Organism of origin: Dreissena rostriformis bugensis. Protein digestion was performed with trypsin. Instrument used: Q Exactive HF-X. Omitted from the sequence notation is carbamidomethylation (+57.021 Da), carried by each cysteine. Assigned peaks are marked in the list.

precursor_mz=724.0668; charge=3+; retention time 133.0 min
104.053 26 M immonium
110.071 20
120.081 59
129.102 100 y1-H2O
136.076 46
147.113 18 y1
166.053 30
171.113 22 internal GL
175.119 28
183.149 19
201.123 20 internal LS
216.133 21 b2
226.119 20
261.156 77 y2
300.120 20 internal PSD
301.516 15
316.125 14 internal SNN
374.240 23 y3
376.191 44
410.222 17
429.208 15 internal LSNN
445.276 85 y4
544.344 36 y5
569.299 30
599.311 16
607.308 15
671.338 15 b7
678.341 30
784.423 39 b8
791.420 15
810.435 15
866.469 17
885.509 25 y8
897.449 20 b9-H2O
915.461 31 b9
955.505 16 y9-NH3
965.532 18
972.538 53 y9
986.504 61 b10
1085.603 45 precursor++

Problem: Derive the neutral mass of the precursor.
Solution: The m/z less the proton mass (1.00728), all multiplied by 3, is 2169.179 Da.

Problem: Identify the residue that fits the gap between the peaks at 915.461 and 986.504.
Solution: The step is 71.043; alanine (A) has residue mass 71.037 and matches it.

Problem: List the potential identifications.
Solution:
- SKPSDVGLMAVLSNNLVAINK 99%

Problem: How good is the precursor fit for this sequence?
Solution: Calculated m/z 724.0682 implies an error of -1.9 ppm.